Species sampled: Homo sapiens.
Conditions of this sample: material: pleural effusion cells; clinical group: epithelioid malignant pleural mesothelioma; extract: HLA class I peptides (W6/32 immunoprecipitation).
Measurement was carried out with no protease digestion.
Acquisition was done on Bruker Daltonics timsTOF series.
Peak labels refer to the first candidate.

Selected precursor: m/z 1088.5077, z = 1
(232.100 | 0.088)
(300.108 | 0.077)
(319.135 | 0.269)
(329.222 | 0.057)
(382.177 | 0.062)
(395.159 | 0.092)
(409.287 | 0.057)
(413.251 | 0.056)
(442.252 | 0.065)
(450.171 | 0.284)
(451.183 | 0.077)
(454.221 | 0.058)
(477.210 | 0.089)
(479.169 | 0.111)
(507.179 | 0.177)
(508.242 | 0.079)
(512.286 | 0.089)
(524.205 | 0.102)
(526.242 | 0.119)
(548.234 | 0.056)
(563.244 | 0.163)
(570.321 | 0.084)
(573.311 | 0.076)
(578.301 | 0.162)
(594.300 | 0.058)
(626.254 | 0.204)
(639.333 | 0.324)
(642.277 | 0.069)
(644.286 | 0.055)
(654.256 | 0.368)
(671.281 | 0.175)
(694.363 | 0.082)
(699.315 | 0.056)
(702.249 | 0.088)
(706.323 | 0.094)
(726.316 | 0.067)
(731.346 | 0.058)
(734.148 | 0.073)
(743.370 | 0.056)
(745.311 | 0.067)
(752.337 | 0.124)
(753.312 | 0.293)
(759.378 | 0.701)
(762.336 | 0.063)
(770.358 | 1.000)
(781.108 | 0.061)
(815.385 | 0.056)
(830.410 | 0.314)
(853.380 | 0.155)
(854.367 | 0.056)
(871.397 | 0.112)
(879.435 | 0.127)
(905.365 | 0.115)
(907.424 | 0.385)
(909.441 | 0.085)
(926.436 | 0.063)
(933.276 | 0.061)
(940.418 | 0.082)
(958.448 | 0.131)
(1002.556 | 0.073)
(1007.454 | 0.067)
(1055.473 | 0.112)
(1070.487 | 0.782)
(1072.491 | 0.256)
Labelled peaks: 770.358 = b(7), 1070.487 = parent-18, 759.378 = y(6), 907.424 = b(8), 639.333 = b(6), 830.410 = y(7), 450.171 = y(3), 319.135 = y(2), 563.244 = y(4), 578.301 = internal-PVLMH, 879.435 = a(8), 752.337 = b(7)-18, 526.242 = b(5), 508.242 = b(5)-18
Best match: EEAPVLMHY, almost certain
PTMs: none
Molecular formula: C49H73N11O15S
Calculated monoisotopic mass: 1087.5008 Da
Intensity explained: 50%
Bonds covered: 6 of 8
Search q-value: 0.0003
Taxon: Homo sapiens
Order taken from the database: P4-V5